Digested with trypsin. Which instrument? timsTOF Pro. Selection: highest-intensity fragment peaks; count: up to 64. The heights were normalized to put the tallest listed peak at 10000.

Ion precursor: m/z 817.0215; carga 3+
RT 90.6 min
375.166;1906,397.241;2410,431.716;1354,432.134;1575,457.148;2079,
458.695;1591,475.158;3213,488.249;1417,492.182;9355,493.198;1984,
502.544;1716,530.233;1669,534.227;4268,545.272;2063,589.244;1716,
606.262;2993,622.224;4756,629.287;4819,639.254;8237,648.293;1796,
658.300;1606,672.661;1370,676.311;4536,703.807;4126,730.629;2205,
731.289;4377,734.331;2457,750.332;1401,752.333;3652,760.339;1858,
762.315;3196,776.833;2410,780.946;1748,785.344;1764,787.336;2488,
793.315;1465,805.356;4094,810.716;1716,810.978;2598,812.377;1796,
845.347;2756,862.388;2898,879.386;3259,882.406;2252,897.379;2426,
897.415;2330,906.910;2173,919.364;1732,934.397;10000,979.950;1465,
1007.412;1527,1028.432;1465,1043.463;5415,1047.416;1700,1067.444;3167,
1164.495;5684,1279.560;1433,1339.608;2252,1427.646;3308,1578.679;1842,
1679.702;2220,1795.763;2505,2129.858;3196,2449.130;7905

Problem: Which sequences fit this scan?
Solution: ITC(+57.02)LGMEEMVNQYQLFGC(+57.02)QQ
P(correct): 0.99

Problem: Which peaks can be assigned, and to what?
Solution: b3+ (375.166), y4-NH3+ (475.158), b4+ (488.249), y4+ (492.182), internal NQYQ (534.227), b5+ (545.272), y5-NH3+ (622.224), y5+ (639.254), b6-H2O+ (658.300), b6+ (676.311), y6+ (752.333), b7-H2O+ (787.336), b7+ (805.356), b8+ (934.397), y8+ (1043.463), b9-H2O+ (1047.416), b10+ (1164.495), b14-H2O+ (1679.702)

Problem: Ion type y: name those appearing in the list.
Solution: y4, y5, y6 and y8.

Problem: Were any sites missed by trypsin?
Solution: No, none.